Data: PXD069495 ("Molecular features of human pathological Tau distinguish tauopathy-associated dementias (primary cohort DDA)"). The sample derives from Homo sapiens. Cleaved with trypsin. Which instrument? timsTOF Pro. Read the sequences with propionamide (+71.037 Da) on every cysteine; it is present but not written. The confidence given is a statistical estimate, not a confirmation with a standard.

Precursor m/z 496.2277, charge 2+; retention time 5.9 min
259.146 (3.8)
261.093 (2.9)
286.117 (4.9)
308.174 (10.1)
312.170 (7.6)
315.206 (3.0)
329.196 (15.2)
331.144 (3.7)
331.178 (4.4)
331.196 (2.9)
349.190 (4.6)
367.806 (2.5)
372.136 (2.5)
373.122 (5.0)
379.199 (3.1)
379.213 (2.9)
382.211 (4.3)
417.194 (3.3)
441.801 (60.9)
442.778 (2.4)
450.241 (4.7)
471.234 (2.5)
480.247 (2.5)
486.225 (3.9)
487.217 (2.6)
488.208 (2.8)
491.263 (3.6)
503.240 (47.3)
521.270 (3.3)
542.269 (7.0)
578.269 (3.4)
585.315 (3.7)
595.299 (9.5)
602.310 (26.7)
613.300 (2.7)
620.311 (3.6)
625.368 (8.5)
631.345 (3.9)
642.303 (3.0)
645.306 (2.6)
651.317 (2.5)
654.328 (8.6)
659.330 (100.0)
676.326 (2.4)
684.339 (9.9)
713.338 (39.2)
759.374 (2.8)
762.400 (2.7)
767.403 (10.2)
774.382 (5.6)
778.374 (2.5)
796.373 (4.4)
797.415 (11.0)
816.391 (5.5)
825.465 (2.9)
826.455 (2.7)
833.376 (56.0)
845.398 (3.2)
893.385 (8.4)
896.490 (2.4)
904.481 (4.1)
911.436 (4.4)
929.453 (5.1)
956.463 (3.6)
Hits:
1. SACGVCPGR, 99%
PTMs: only the fixed ones; Formula: C38H66N14O13S2; Bond coverage: 5 of 8; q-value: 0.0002; Protein: Large ribosomal subunit protein eL34 (RPL34, P49207); Protein positions: 44-52; Neutral mass: 990.441 Da
Labelled peaks: [(329.196, "y3"), (503.240, "y4"), (602.310, "y5"), (659.330, "y6"), (833.376, "y7"), (417.194, "y7²⁺"), (312.170, "y3-NH3"), (642.303, "y6-NH3"), (372.136, "b4-H2O"), (487.217, "precursor-H2O²⁺"), (331.144, "int CGV")]